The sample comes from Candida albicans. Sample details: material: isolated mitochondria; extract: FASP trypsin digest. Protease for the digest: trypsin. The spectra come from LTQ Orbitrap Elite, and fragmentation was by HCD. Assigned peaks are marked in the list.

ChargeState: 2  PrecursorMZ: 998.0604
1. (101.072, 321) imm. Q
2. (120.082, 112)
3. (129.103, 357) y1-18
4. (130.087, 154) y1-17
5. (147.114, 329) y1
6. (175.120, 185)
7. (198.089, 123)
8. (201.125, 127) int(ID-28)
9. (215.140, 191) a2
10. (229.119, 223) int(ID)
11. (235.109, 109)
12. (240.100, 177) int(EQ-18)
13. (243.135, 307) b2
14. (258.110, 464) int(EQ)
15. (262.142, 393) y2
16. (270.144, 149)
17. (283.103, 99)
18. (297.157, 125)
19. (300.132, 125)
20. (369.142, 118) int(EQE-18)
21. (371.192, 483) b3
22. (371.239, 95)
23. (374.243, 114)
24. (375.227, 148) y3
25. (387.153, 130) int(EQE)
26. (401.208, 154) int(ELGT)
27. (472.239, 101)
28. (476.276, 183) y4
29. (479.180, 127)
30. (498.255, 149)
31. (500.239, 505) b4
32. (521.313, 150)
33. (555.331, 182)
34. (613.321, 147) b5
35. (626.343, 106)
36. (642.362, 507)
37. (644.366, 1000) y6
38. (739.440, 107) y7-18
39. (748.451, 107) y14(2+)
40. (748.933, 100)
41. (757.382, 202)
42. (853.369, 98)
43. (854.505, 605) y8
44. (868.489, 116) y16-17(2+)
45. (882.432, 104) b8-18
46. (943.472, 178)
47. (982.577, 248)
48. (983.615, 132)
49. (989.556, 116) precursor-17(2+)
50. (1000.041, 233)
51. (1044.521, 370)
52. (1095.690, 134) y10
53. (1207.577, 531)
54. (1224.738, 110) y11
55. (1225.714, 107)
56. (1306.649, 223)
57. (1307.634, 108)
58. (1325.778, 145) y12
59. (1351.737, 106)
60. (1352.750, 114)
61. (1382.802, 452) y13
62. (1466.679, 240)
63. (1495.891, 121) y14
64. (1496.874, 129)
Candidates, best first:
1) IEQELGTEIKPIPATIDK (high)
Elemental formula: C89H151N21O30
Precursor neutral mass: 1994.106 Da
Order taken from the database: I1-E2, I9-K10, P11-I12, P13-A14